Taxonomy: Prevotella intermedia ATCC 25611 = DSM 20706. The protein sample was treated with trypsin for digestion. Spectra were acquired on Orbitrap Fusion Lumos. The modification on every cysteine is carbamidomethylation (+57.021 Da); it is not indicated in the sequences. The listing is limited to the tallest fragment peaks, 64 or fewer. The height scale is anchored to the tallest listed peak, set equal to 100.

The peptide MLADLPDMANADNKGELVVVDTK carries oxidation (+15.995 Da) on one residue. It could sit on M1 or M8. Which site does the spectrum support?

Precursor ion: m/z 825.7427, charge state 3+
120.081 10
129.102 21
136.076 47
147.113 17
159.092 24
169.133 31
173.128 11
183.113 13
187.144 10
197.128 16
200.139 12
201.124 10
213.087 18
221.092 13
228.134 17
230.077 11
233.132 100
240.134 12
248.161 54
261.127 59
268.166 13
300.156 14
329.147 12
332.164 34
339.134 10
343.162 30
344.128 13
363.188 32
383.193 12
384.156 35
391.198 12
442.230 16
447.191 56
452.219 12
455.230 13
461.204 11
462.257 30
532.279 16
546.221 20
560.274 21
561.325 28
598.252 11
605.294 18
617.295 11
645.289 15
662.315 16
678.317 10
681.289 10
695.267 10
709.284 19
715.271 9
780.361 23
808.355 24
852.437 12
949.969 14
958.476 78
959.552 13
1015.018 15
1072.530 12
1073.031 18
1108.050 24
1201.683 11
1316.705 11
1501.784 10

The assignment to M1 agrees with b2 at 261.127, b4 at 447.191 and y18(2+) at 958.476, while the assignment to M8 does not. The peptide is M[Oxidation]LADLPDMANADNKGELVVVDTK; the site is M1.

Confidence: firm, 99%
Interpreted peaks: 233.132 [a2]; 958.476 [y18(2+)]; 261.127 [b2]; 447.191 [b4]; 248.161 [y2]; 332.164 [b3]; 363.188 [y3]; 462.257 [y4]; 561.325 [y5]; 1108.050 [y21(2+)]; 560.274 [b5]; 129.102 [y1-H2O]; 1073.031 [y20(2+) isotope]; 213.087 [int(PD)]; 147.113 [y1]; 197.128 [b2-CH4SO]; 532.279 [a5]; 1015.018 [y19(2+)]; 300.156 [int(LAD)]; 949.969 [y18-NH3(2+)]; 268.166 [b3-CH4SO]; 344.128 [int(PDM)]; 852.437 [y16(2+)]; 1072.530 [y20(2+)]; 383.193 [b4-CH4SO]; 230.077 [int(DN)]; 1316.705 [y12]; 1201.683 [y11]; 1501.784 [y14]